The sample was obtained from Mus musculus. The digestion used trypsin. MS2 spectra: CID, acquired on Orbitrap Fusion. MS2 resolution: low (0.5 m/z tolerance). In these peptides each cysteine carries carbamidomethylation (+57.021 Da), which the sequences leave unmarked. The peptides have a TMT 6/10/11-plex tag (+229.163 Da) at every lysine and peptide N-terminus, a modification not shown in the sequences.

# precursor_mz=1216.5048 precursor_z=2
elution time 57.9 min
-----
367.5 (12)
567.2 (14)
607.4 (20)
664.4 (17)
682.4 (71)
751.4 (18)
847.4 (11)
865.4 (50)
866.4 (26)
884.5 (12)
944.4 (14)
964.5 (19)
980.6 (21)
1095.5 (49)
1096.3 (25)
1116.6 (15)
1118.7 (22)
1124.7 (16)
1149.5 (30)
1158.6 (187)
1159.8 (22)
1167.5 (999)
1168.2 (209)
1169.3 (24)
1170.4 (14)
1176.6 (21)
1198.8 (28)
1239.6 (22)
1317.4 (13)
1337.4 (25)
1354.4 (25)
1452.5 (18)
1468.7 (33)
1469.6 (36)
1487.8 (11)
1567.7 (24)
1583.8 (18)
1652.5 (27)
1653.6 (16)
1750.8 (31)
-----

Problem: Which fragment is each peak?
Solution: 607.4 (y(4)+) | 865.4 (y(6)+) | 980.6 (y(7)+) | 1095.5 (y(8)+) | 1468.7 (y(11)+) | 1750.8 (y(13)+) | 682.4 (b(4)+) | 964.5 (b(6)+) | 1337.4 (b(9)+) | 1452.5 (b(10)+) | 1567.7 (b(11)+) | 1652.5 (y(13)-H3PO4+) | 751.4 (b(5)-H3PO4+) | 1124.7 (b(8)-H3PO4+) | 1239.6 (b(9)-H3PO4+) | 1354.4 (b(10)-H3PO4+) | 1469.6 (b(11)-H3PO4+) | 1167.5 (parent-H3PO4++) | 1096.3 (y(8)+ isotope) | 1653.6 (y(13)-H3PO4+ isotope)

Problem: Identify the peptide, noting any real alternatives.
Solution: HSLDS(+79.97)DEEDDDEEGSSK
Confidence: high

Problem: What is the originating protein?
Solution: CD2 antigen cytoplasmic tail-binding protein 2 (Cd2bp2, Q9CWK3), residues 45 to 61.

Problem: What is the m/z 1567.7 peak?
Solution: That peak, m/z 1567.7, is b(11)+: the first 11 residues (HSLDSDEEDDD), charge 1+.